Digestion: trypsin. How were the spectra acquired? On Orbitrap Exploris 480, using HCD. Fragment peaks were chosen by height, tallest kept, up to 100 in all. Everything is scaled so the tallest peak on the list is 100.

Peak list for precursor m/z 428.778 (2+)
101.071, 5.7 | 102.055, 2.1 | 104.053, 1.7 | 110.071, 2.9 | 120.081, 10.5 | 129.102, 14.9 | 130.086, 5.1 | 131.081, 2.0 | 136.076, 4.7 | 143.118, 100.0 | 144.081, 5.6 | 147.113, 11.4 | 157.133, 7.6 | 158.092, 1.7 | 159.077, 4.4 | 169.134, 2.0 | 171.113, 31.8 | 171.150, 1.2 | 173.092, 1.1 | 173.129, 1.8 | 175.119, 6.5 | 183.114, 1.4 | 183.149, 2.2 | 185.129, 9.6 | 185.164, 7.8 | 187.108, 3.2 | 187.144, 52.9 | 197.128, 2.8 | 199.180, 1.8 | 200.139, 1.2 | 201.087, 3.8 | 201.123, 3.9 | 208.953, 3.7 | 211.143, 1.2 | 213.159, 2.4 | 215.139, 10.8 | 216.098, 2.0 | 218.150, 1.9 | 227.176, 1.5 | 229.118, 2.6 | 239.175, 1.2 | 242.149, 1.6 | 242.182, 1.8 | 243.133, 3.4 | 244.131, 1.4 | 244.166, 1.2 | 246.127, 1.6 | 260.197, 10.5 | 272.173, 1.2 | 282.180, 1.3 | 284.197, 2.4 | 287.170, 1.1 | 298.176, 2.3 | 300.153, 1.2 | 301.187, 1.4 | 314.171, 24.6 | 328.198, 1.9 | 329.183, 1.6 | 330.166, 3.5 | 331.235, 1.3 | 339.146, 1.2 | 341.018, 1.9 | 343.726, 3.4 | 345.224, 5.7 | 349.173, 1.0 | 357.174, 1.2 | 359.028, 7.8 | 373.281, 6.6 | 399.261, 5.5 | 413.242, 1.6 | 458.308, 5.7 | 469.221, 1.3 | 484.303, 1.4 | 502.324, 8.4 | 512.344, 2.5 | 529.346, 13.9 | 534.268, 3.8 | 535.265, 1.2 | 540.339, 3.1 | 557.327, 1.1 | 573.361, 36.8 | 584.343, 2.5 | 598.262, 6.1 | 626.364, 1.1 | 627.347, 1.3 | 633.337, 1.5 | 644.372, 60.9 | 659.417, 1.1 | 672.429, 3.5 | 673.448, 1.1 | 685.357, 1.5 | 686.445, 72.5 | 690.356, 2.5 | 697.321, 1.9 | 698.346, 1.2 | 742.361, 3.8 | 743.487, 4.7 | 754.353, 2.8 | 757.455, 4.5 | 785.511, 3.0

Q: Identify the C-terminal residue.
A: The residue is lysine (K).

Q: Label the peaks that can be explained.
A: 147.113 y1 | 260.197 y2 | 373.281 y3 | 502.324 y4 | 573.361 y5 | 686.445 y6 | 343.726 y6²⁺ | 785.511 y7 | 171.113 b2 | 284.197 b3 | 129.102 y1-H2O | 130.086 y1-NH3 | 143.118 a2 | 157.133 int(IA-CO) | 173.092 int(AE-CO) | 185.129 int(IA) | 185.164 int(VI-CO) | 199.180 int(LI-CO) | 201.087 int(AE) | 213.159 int(VI) | 227.176 int(LI) | 243.133 int(EL) | 314.171 int(IAE) | 413.242 int(VIAE) | 102.055 Imm-E

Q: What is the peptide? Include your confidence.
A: AVIAELIK (0.99)
Likely also present: TLDALGLR/2 at m/z 429.76, with 175.119 y1 | 215.139 b2 | 330.166 b3 | 345.224 y3 | 458.308 y4 | 529.346 y5 | 644.372 y6 | 757.455 y7